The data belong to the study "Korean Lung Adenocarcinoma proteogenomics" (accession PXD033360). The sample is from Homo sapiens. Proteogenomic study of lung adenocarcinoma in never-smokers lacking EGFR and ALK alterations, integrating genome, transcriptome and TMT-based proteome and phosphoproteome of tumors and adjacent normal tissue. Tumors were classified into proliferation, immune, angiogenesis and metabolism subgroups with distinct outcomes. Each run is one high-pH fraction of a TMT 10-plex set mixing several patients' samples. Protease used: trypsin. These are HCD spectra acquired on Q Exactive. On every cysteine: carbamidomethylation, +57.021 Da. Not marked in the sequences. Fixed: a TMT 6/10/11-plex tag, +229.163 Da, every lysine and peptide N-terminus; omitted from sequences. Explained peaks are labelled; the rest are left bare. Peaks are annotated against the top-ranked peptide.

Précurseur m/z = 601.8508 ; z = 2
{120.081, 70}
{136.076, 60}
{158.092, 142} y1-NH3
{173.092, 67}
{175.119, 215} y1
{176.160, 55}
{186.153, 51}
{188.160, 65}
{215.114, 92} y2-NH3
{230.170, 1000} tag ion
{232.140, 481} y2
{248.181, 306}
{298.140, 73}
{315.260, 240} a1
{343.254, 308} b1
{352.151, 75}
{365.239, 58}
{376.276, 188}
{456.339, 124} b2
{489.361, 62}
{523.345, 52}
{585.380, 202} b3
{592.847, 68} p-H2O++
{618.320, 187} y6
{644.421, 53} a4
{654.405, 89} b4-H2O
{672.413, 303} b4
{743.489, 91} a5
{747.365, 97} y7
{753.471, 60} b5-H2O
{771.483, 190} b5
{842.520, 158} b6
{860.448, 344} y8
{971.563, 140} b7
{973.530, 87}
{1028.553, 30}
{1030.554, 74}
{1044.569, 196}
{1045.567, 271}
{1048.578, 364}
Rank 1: ILESVAEGR - very strong, 99%
Modifications: only the fixed ones; Explained intensity: 68%; Backbone bonds with an ion: 8 of 8; From protein: Probable ATP-dependent RNA helicase DDX41 (DDX41, Q9UJV9); Organism: Homo sapiens